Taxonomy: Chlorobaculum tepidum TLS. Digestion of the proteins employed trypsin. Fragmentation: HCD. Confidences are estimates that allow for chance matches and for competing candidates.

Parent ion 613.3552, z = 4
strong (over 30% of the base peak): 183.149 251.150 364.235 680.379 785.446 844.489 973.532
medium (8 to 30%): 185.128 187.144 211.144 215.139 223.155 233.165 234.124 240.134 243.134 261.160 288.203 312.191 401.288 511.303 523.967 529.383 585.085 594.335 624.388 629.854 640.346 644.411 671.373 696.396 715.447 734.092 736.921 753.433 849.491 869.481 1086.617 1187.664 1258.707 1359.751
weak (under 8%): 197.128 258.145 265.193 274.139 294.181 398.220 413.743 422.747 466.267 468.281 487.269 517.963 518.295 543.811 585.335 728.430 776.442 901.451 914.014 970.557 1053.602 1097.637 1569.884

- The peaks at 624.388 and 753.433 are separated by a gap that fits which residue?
  Difference 129.045, in line with glutamate (E) (residue mass 129.043).

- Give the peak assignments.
  183.15 internal PI-CO
187.14 internal IT-CO
197.13 internal IT-H2O
211.14 internal PI
215.14 internal IT
223.16 a2+
233.17 internal LF-CO
240.13 internal EK-H2O
243.13 internal IE
251.15 b2+
258.15 internal EK
261.16 internal LF
265.19 y4++
274.14 internal TAT
288.20 y2+
294.18 internal PIT-H2O
312.19 internal PIT
364.24 b3+
398.22 internal HLF
401.29 y3+
413.74 y7-H2O++
422.75 y7++
468.28 internal IEKP
487.27 y8++
511.30 b4+
518.30 internal FIEK
523.97 y14+++
529.38 y4+
543.81 y9++
585.09 y20++++
585.34 y10-H2O++
594.34 y10++
624.39 b5+
629.85 y11++
644.41 y5+
671.37 y12-H2O++
680.38 y12++
696.40 y18+++
715.45 y6+
734.09 y19+++
736.92 y13++
753.43 b6+
776.44 y14-H2O++
785.45 y14++
844.49 y7+
849.49 y15++
914.01 y16++
970.56 y17++
973.53 y8+
1086.62 y9+
1187.66 y10+
1258.71 y11+
1359.75 y12+
1569.88 y14+

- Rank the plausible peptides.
  LHLFIEKPITATLEEADKLIR (99%)